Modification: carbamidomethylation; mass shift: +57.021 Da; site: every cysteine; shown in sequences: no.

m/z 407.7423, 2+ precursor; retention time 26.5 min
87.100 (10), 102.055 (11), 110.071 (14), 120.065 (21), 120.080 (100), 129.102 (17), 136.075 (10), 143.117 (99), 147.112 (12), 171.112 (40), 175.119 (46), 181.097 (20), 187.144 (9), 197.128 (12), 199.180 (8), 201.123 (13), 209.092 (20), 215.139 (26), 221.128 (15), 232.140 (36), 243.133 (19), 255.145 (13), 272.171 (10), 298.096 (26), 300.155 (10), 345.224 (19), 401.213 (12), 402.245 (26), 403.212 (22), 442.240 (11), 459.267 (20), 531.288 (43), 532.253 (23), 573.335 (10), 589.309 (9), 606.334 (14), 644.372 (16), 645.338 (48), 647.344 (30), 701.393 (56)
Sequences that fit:
  LGIEINR [very strong]
Chemical formula: C35H63N11O11; Monoisotopic mass: 813.4709 Da; Share of listed intensity explained: 36%; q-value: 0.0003; Source protein: PhoH-like protein (ybeZ, P0A9K5); Location: 36-42; Protein's organism: Escherichia coli; Residues whose order the peaks leave open: I5-N6
Ion assignments: imm(E) 102.055, a2 143.117, b2 171.112, y1 175.119, internal-GIE 300.155, y3 402.245, y4 531.288, y5 644.372, y6 701.393

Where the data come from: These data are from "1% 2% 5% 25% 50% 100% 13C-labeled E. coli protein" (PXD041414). The sample was sourced from Escherichia coli. Escherichia coli was grown in M9 medium with glucose at several 13C atom abundances (natural abundance up to 99%) to provide partially labelled proteomes for developing and testing Aerith, a software tool that simulates and visualises isotopic envelopes of labelled peptides and metabolites. A few 50% runs were re-acquired with different precursor isolation windows. Sample details: material: cells; medium: M9 minimal medium with glucose; extract: TCA-acetone protein extract, FASP tryptic digest; treatment: 13C-glucose labelling; dose: 5% 13C atom abundance. Enzyme used for proteolysis: trypsin. Data were collected with HCD fragmentation on Orbitrap Fusion.